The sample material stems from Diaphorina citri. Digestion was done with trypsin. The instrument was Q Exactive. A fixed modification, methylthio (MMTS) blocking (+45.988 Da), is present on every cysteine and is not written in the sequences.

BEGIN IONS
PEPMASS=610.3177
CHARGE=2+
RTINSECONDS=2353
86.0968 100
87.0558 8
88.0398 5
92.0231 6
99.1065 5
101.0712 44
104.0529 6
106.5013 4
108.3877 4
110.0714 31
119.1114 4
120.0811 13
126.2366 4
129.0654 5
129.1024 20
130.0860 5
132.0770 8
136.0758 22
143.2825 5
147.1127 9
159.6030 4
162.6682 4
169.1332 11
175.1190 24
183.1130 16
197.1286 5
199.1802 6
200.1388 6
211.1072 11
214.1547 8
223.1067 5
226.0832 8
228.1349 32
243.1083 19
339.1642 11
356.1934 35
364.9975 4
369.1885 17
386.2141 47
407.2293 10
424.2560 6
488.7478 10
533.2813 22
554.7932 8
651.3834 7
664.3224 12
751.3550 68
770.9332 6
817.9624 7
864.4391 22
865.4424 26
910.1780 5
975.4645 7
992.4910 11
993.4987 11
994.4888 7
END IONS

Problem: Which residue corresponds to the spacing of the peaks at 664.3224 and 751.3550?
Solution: Observed difference: 87.0326. Matching residue: serine (S). Residue mass: 87.0320.

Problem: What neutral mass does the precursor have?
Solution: Taking the proton mass 1.00728 off the m/z and then multiplying by 2 gives 1218.621 Da.

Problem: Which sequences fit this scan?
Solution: LNQISMFPNR
How sure: 99%

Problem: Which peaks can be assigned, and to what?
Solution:
imm. L/I	86.0968
imm. N	87.0558
imm. Q	101.0712
imm. M	104.0529
imm. F	120.0811
y1	175.1190
a2	200.1388
b2-NH3	211.1072
b2	228.1349
int(NQ)	243.1083
b3-NH3	339.1642
b3	356.1934
y3-NH3	369.1885
y3	386.2141
y4	533.2813
y5	664.3224
y6	751.3550
y7	864.4391
y8-NH3	975.4645
y8	992.4910
y8 13C	993.4987

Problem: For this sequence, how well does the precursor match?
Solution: The deviation from the calculated m/z of 610.3162 is +2.4 ppm.

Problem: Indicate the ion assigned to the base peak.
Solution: At m/z 86.0968: imm. L/I, corresponding to the immonium ion of leucine or isoleucine.